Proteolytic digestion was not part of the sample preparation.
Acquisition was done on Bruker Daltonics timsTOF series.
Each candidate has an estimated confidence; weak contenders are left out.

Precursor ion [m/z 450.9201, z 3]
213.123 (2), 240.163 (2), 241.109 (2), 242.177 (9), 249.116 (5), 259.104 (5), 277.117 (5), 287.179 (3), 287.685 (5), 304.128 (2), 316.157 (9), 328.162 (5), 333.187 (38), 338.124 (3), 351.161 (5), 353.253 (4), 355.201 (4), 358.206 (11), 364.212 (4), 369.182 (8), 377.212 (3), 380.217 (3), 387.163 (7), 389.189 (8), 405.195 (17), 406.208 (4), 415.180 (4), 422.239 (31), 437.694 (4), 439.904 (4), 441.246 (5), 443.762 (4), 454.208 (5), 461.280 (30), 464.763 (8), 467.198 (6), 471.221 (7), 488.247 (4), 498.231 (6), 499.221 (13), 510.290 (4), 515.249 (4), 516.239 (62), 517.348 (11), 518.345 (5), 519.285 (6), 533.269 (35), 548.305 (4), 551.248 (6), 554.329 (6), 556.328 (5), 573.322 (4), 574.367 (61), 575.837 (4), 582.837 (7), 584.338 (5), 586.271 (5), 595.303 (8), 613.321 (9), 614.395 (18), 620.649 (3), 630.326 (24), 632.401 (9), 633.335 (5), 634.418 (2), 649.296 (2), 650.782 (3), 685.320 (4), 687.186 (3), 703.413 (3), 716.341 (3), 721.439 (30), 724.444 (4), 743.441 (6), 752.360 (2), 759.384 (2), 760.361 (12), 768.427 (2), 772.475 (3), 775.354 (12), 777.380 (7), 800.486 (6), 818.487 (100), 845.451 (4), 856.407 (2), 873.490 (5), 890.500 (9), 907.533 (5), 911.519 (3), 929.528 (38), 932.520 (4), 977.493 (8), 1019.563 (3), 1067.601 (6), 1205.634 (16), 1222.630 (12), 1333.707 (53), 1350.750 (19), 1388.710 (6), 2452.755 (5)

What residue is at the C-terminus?
Tryptophan [W].

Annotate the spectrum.
y2 at 333.187; y3 at 461.280; y4 at 574.367; y4 2+ at 287.685; y5 at 721.439; y6 at 818.487; y9 at 1222.630; b3 at 405.195; b4 at 533.269; b5 at 630.326; b6 at 777.380; b6 2+ at 389.189; y2-NH3 at 316.157; y7-NH3 at 929.528; y9-NH3 at 1205.634; b2-NH3 at 241.109; b4-H2O at 515.249; b4-NH3 at 516.239; b6-H2O at 759.384; b6-NH3 at 760.361; a3 at 377.212; p at 1350.750; internal EF-CO at 249.116; internal EF-H2O at 259.104; internal EF at 277.117; internal PFL at 358.206; internal FLKK at 517.348; internal PFLKK at 614.395; internal FLKK isotope at 518.345

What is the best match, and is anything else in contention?
KEFQPFLKKW (very strong)